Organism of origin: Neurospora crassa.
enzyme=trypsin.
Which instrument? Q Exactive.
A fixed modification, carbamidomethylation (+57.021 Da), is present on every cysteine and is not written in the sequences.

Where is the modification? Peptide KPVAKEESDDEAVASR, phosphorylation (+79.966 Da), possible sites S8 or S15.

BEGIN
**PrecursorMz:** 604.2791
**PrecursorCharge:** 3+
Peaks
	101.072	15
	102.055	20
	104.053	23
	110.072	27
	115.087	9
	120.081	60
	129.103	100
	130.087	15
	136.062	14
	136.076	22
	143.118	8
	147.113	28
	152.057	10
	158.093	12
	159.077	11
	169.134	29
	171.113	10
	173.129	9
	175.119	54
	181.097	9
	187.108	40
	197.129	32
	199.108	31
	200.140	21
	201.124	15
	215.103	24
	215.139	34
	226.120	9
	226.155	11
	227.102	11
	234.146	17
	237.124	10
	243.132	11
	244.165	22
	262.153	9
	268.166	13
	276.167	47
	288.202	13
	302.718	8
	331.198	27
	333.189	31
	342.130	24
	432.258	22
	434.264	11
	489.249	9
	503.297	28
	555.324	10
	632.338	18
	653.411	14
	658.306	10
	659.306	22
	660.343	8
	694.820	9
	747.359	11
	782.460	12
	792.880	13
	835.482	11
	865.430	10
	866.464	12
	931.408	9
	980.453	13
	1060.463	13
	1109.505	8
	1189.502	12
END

The site of modification is S8; the peptide is KPVAKEES[+79.9663]DDEAVASR. Ion evidence (y3 at 333.189, y4 at 432.258 and y5 at 503.297) fits S8, not S15.

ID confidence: 99%
Explained peaks:
102.055 → imm E
158.093 → y1-NH3
175.119 → y1
226.155 → b2
262.153 → y2
268.166 → int(PVA)
333.189 → y3
432.258 → y4
503.297 → y5
632.338 → y6
653.411 → b6
659.306 → y12-H3PO4++
694.820 → y13-H3PO4++
747.359 → y7
792.880 → y15-H3PO4++
931.408 → y9-H3PO4
1060.463 → y10-H3PO4
1189.502 → y11-H3PO4